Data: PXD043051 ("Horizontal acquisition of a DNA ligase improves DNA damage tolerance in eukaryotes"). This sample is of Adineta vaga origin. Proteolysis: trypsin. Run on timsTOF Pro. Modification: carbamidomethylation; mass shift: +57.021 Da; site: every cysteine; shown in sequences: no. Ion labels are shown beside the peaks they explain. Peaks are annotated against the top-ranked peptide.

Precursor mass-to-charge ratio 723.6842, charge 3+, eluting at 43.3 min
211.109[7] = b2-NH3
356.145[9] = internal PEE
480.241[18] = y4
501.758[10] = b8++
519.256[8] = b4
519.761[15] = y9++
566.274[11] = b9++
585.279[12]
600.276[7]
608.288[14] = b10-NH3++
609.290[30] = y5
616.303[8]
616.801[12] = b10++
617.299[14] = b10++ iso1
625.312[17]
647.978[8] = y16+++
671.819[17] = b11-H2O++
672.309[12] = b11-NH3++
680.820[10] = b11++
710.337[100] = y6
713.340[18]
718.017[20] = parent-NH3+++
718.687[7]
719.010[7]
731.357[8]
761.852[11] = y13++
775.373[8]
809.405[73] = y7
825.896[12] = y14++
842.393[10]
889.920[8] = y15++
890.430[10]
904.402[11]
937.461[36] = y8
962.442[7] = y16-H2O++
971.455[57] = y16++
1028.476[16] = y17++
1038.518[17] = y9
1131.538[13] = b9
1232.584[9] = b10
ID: LNYQKPEEETQVTEDAFK (prob. 0.99)
Chemical formula: C95H145N23O35 | Precursor mass error: +1.6 ppm | Cleavages seen: 12 of 17 | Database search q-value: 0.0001 | Protein match: ATP-dependent RNA helicase PRP5/DDX46/KHDC4 KH domain-containing protein (XAT740_LOCUS14091, A0A814BDZ6) | Residues: 1-18 | Measured neutral mass: 2168.031 Da | Order not shown by the fragments: P6-E8, D15-K18